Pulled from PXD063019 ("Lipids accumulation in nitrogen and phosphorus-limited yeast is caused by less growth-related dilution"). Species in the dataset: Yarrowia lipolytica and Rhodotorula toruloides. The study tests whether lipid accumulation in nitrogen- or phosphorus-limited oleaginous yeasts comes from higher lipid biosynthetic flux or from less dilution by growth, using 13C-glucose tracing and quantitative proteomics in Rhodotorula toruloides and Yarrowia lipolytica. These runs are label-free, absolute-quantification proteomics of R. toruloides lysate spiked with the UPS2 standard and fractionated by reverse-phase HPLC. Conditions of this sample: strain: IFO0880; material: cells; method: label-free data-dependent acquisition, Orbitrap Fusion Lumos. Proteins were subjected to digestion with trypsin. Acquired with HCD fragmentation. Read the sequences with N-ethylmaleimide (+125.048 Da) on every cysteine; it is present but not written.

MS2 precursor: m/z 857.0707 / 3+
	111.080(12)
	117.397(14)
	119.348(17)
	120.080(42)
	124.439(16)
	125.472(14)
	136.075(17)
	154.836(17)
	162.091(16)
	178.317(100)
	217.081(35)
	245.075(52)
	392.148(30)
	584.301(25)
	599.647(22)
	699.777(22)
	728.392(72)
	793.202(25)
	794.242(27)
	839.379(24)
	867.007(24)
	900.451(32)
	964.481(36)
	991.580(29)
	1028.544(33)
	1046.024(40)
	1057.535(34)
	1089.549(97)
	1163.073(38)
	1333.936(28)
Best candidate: DEFSYQEM[+15.9949]IAHLPLASHPNPEK
P(correct): 0.90
Competing matches: n/a
PTMs: oxidation on M8
Calculated mass: 2568.1955 Da
Intensity explained: 45%
Measured neutral mass: 2568.190 Da
Peak assignments: 120.080 = Imm-F, 136.075 = Imm-Y, 217.081 = a2, 245.075 = b2, 392.148 = b3, 584.301 = y5, 900.451 = y16^2+, 964.481 = y17^2+, 1046.024 = y18^2+, 1089.549 = y10, 1163.073 = y20^2+